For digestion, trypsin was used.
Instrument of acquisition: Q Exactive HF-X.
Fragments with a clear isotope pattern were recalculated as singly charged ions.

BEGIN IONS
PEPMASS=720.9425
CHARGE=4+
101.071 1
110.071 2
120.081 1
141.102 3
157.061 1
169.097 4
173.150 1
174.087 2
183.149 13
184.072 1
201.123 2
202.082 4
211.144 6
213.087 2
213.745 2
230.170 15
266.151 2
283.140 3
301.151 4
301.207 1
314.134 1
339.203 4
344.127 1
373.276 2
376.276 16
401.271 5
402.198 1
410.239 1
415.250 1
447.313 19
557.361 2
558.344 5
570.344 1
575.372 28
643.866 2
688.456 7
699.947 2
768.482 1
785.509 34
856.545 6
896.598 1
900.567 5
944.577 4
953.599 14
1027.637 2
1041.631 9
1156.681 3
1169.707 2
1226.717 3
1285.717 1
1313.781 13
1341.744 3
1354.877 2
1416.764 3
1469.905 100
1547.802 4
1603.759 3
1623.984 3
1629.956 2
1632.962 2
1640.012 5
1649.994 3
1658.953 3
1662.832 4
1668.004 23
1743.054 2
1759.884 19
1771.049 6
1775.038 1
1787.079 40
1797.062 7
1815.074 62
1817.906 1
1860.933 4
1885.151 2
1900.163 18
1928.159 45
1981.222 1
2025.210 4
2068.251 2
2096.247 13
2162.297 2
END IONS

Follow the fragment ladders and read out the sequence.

Precursor record: m/z 720.9425 | charge 4+ | neutral mass 2879.741 Da.

y ions, from the C-terminus, starting at water plus a proton (19.018):
y1 376.276: +357.258 = K(+229.16)
y2 447.313: +71.037 = A
y3 575.372: +128.059 = Q
y4 688.456: +113.084 = L/I
y5 785.509: +97.053 = P
y6 856.545: +71.036 = A
y7 953.599: +97.054 = P
Last y ion to whole peptide (MH+): 1927.15 = a stretch of undetermined residues

b fragments, read from the N-terminus, starting with one proton (1.007):
b1 301.207: +300.200 = A with the terminal +229.16
b2 415.250: +114.043 = N
b ion 900.567: +485.317 = possibly K(+229.16) + Q
b ion 1354.877: +454.310 = possibly K(+229.16) + P
b ion 1469.905: +115.028 = D
b ion 1668.004: +198.099 = possibly P + T
b ion 1815.074: +147.070 = F
b ion 1928.159: +113.085 = L/I
b ion 2025.210: +97.051 = P
b ion 2096.247: +71.037 = A

That gives [TMT6plex]-AN[gap 485.317][gap 454.310]D[gap 198.099]FLPAPLQAK[TMT6plex]; these steps do not settle the rest. Read L as L or I.

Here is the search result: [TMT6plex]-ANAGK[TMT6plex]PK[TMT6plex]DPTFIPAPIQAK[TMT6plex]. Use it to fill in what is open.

485.317 = AGK[TMT6plex] (calculated 485.316)
454.310 = PK[TMT6plex] (calculated 454.311)
198.099 = PT (calculated 198.100)
Total: 2879.741 Da calculated, 2879.741 Da from the precursor.

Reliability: secure
Explained peaks: 101.071 [imm Q]; 120.081 [imm F]; 141.102 [internal PA-CO]; 169.097 [internal PA]; 183.149 [internal IP-CO]; 211.144 [internal IP]; 213.087 [internal DP]; 230.170 [tag ion]; 266.151 [internal PAP]; 301.207 [b1]; 314.134 [internal DPT]; 339.203 [internal PIQ]; 376.276 [y1]; 410.239 [internal APIQ]; 415.250 [b2]; 447.313 [y2]; 557.361 [y3-H2O]; 558.344 [y3-NH3]; 570.344 [internal PK[TMT6plex]D]; 575.372 [y3]; 688.456 [y4]; 768.482 [y5-NH3]; 785.509 [y5]; 856.545 [y6]; 900.567 [b5]; 953.599 [y7]; 1354.877 [b7]; 1469.905 [b8]; 1640.012 [a10]; 1649.994 [b10-H2O]; 1668.004 [b10]; 1787.079 [a11]; 1797.062 [b11-H2O]; 1815.074 [b11]; 1900.163 [a12]; 1928.159 [b12]; 2025.210 [b13]; 2068.251 [a14]; 2096.247 [b14]